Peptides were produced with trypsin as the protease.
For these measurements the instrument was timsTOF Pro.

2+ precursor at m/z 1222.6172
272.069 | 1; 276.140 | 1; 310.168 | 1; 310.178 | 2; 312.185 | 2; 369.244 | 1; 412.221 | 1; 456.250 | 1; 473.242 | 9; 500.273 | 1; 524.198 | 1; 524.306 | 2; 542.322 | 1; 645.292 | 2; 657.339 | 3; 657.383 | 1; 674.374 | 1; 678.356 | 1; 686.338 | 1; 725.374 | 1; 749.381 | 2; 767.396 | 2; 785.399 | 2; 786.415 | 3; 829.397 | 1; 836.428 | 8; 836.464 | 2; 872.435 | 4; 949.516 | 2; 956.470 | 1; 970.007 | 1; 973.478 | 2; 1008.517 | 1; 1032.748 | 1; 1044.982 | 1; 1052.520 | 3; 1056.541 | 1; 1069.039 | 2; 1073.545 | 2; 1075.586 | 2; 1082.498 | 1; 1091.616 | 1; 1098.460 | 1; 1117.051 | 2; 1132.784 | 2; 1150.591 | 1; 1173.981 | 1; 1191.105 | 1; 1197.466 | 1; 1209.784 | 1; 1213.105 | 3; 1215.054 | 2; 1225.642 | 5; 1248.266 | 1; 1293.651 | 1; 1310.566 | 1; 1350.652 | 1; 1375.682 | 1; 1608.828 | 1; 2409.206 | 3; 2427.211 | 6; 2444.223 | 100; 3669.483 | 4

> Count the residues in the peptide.
Peptide length = 20 residues.

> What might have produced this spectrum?
LVESLDQSTVM[Oxidation]YLISYIYYK (very strong)

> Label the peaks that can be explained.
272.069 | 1 unassigned; 276.140 | 1 unassigned; 310.168 | 1 unassigned; 310.178 | 2 y2; 312.185 | 2 unassigned; 369.244 | 1 unassigned; 412.221 | 1 unassigned; 456.250 | 1 unassigned; 473.242 | 9 y3; 500.273 | 1 unassigned; 524.198 | 1 unassigned; 524.306 | 2 b5-H2O; 542.322 | 1 b5; 645.292 | 2 unassigned; 657.339 | 3 b6; 657.383 | 1 unassigned; 674.374 | 1 unassigned; 678.356 | 1 unassigned; 686.338 | 1 unassigned; 725.374 | 1 unassigned; 749.381 | 2 y5; 767.396 | 2 b7-H2O; 785.399 | 2 b7; 786.415 | 3 unassigned; 829.397 | 1 unassigned; 836.428 | 8 y6; 836.464 | 2 unassigned; 872.435 | 4 b8; 949.516 | 2 y7; 956.470 | 1 b9-NH3; 970.007 | 1 unassigned; 973.478 | 2 b9; 1008.517 | 1 y16^2; 1032.748 | 1 unassigned; 1044.982 | 1 unassigned; 1052.520 | 3 unassigned; 1056.541 | 1 unassigned; 1069.039 | 2 unassigned; 1073.545 | 2 unassigned; 1075.586 | 2 unassigned; 1082.498 | 1 unassigned; 1091.616 | 1 unassigned; 1098.460 | 1 unassigned; 1117.051 | 2 unassigned; 1132.784 | 2 unassigned; 1150.591 | 1 unassigned; 1173.981 | 1 unassigned; 1191.105 | 1 unassigned; 1197.466 | 1 unassigned; 1209.784 | 1 unassigned; 1213.105 | 3 unassigned; 1215.054 | 2 unassigned; 1225.642 | 5 y9; 1248.266 | 1 unassigned; 1293.651 | 1 unassigned; 1310.566 | 1 unassigned; 1350.652 | 1 unassigned; 1375.682 | 1 unassigned; 1608.828 | 1 b14; 2409.206 | 3 unassigned; 2427.211 | 6 unassigned; 2444.223 | 100 unassigned; 3669.483 | 4 unassigned

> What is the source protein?
Thyroxine-binding globulin (LOC116062600, A0A8D0A8G9, Sander lucioperca), residues 209 to 228.

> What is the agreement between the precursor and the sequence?
Computed m/z 1222.6189, giving -1.4 ppm error.

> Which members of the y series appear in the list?
y2, y3, y5, y6, y7, y9 and y16.